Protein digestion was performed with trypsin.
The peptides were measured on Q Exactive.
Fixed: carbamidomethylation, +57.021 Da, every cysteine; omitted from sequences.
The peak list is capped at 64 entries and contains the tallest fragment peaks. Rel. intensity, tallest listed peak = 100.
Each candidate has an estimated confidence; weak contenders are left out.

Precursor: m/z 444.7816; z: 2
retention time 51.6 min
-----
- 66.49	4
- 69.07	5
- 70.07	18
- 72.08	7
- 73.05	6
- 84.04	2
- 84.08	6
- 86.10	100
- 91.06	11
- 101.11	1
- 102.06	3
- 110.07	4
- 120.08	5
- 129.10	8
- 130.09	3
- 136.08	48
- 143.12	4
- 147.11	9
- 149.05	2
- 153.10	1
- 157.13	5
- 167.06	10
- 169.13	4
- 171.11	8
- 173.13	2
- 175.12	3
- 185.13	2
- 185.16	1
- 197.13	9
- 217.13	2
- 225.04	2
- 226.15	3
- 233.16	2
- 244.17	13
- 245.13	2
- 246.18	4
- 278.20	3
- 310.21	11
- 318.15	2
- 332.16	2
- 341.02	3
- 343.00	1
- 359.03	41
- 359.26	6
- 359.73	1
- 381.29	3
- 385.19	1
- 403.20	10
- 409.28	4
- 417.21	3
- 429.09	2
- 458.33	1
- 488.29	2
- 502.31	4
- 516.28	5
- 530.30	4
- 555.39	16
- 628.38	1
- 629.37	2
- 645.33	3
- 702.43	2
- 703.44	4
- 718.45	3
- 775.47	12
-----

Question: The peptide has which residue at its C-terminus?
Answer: Lysine, K.

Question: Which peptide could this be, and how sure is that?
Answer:
- IGYPVLVK (prob. 99%)

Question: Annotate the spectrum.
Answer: 70.07 -> imm. P; 72.08 -> imm. V; 84.08 -> imm. K-NH3; 86.10 -> imm. L/I; 101.11 -> imm. K; 129.10 -> y1-H2O; 130.09 -> y1-NH3; 136.08 -> imm. Y; 143.12 -> a2; 147.11 -> y1; 153.10 -> b2-H2O; 169.13 -> internal PV-CO; 171.11 -> b2; 197.13 -> internal PV; 246.18 -> y2; 278.20 -> y5^2+; 310.21 -> internal PVL; 318.15 -> internal GYP; 359.26 -> y3; 359.73 -> y6^2+; 409.28 -> internal PVLV; 417.21 -> internal GYPV; 458.33 -> y4; 530.30 -> b5; 555.39 -> y5; 718.45 -> y6; 775.47 -> y7

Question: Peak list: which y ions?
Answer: y1, y2, y3, y4, y5, y6 and y7.

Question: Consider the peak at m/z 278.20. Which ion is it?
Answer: Identity of m/z 278.20: y5^2+ - the last 5 residues (PVLVK), charge 2+.